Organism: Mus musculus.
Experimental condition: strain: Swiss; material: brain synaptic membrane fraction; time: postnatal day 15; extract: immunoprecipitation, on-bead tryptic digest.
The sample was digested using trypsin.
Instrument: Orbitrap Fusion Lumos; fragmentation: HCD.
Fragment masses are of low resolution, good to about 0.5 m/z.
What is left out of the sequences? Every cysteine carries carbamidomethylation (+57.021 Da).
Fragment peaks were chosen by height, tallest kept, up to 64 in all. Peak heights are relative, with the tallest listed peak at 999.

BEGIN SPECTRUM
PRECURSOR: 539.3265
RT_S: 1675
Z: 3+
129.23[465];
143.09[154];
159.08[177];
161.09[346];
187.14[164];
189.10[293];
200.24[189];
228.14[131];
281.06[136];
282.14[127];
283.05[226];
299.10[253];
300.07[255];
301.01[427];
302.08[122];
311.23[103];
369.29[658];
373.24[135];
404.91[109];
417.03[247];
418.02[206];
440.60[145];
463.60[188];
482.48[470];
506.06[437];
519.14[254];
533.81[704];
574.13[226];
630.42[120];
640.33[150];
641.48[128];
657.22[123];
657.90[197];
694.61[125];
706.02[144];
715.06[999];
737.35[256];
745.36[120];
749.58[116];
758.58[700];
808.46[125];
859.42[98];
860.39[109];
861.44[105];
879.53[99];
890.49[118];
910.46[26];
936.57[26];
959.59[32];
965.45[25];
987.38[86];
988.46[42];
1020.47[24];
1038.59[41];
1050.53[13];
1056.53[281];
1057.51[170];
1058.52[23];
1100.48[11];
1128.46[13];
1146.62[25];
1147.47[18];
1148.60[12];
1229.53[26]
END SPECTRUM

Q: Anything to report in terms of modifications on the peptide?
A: No modification to report.

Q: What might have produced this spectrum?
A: {"NLNKPIKAPSALPPR": "almost certain"}

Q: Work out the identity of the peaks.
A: y3 = 369.29, y4 = 482.48, y6 = 640.33, y7 = 737.35, y9 = 936.57, y11 = 1146.62, y11^2+ = 574.13, b2 = 228.14, b8 = 879.53, b8^2+ = 440.60, b12^3+ = 417.03, b9-17 = 959.59, a2 = 200.24, y8^2+ or b7^2+ = 404.91, y8 or b7 = 808.46, prec-18^3+ = 533.81, y11 M+1 = 1147.47

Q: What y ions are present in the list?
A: y3, y4, y6, y7, y9 and y11.

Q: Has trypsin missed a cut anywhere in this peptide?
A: Total missed: 1 (after K7).

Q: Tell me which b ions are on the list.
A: b2, b8 and b12.

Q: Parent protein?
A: OTU domain-containing protein 4 (Otud4, B2RRE7), residues 364 to 378.